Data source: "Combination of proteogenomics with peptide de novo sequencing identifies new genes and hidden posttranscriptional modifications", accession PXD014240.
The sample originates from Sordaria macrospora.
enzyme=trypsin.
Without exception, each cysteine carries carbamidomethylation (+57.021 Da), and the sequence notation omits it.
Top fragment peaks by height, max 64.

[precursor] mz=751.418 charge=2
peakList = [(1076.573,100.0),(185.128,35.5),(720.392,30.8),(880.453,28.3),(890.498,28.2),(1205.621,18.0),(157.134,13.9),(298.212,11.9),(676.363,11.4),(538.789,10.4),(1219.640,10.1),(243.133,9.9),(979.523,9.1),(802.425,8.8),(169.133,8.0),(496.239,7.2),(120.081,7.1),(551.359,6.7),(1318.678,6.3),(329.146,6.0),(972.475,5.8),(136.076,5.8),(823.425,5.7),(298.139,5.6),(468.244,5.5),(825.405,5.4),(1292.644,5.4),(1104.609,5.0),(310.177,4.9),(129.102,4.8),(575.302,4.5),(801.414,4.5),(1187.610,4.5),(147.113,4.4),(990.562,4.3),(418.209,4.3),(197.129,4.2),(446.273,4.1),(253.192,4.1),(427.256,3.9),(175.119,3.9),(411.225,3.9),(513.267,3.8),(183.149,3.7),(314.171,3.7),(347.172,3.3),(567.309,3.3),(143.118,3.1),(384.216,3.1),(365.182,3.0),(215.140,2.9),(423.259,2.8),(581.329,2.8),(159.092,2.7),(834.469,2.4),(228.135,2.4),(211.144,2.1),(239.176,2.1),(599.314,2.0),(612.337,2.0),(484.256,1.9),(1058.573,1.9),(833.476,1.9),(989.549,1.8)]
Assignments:
  147.113 y1 +K
  310.177 y2 +Y
  423.259 y3 +L
  720.392 y6 +PAE
  833.476 y7 +L
  890.498 y8 +G
  185.128 b2 +LA
  513.267 b5 +VDN
  612.337 b6 +V
  129.102 y1-H2O
  496.239 b5-NH3
  157.134 a2
  298.139 PAE internal
  314.171 AEL internal
  329.146 VDN internal
  411.225 LPAE internal
  136.076 imm. Y
Top candidate: LAVDNVGLPAELYK
Match confidence: confident, 99%
Chemical formula: C69H112N16O21
Monoisotopic mass: 1500.8188 Da
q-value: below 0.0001
From protein: Enoyl reductase (ER) domain-containing protein (SMACR_05628, A0A8S8ZIR0)